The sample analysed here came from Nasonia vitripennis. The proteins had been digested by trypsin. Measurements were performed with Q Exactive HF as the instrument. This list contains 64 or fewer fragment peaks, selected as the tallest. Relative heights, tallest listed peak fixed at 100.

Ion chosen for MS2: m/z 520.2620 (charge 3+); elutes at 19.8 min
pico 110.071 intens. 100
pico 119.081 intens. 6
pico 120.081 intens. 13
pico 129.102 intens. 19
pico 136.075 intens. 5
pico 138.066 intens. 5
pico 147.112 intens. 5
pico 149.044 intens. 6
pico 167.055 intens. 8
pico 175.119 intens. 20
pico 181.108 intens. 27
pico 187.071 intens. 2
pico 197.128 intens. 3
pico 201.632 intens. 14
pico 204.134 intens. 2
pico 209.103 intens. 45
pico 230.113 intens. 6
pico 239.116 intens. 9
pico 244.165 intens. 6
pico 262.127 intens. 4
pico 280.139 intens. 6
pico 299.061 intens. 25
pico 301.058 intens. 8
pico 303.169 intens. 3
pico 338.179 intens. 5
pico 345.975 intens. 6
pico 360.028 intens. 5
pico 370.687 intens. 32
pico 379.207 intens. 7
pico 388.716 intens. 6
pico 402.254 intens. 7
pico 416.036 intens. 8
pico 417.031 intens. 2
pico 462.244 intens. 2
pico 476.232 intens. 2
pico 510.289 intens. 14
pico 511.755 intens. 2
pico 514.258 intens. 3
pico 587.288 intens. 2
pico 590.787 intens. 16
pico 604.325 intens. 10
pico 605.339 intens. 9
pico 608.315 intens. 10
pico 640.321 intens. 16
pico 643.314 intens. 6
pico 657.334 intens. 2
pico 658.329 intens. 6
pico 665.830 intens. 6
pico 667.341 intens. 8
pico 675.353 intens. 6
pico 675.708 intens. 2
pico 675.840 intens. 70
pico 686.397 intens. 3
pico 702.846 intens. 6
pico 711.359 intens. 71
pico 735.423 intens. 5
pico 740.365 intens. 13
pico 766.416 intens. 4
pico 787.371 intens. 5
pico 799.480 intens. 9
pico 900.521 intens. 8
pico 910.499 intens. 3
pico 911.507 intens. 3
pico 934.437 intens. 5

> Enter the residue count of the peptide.
It contains 14 residues.

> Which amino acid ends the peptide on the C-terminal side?
R, arginine.

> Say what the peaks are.
110.071 is imm H; 120.081 is imm F; 175.119 is y1; 181.108 is a2; 187.071 is int DA; 201.632 is y3(2+); 209.103 is b2; 230.113 is int TQ; 262.127 is b3-H2O; 280.139 is b3; 338.179 is y6(2+); 379.207 is b4; 402.254 is y3; 462.244 is b5-H2O; 476.232 is y8(2+); 514.258 is precursor-H2O(3+); 587.288 is y5-NH3; 590.787 is y10(2+); 608.315 is b6; 640.321 is y11(2+); 658.329 is y6-NH3; 675.353 is y6; 675.840 is y12(2+); 702.846 is y13-NH3(2+); 711.359 is y13(2+); 787.371 is y7-NH3; 934.437 is y8-NH3

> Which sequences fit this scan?
HAAVTQFEASDARR (secure, 99%)

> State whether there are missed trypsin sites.
Missed sites: 1, after R13.

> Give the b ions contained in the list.
b2, b3, b4 and b6.